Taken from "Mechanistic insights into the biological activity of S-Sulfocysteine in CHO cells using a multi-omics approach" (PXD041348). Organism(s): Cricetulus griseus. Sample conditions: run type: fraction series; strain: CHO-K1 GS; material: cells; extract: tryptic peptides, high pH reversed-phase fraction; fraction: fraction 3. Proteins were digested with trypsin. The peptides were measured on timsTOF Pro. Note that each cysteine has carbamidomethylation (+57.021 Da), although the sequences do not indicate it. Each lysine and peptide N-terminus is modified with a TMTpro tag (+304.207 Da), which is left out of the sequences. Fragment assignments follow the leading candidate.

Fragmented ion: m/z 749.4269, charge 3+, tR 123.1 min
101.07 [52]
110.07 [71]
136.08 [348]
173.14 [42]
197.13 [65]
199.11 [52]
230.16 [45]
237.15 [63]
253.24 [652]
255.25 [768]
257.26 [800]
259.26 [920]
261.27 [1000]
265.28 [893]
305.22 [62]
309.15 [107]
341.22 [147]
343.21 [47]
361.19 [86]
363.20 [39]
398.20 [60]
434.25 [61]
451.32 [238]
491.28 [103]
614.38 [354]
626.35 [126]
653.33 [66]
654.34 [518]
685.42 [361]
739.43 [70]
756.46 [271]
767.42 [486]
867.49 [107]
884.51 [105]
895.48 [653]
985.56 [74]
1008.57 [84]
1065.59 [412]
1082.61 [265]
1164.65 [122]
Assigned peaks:
451.32 y(1) +K
614.38 y(2) +Y
685.42 y(3) +A
756.46 y(4) +A
884.51 y(5) +Q
985.56 y(6) +T
1082.61 y(7) +P
491.28 b(2) +EG
654.34 b(3) +Y
767.42 b(4) +L
895.48 b(5) +Q
1008.57 b(6) +I
1065.59 b(7) +G
1164.65 b(8) +V
739.43 y(4)-NH3
867.49 y(5)-NH3
626.35 a(3)
199.11 int PT
398.20 int PTQA
101.07 imm Q
136.08 imm Y
305.22 tag ion
Potential peptides: {"EGYLQIGVPTQAAYK": "99%"}
Chemical formula: C91[13C]14H166N20[15N]4O29 | Theoretical neutral mass: 2245.2604 Da | Explained intensity: 46% | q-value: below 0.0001 | Neutral mass: 2245.259 Da | Residues the ladder does not order: E1-G2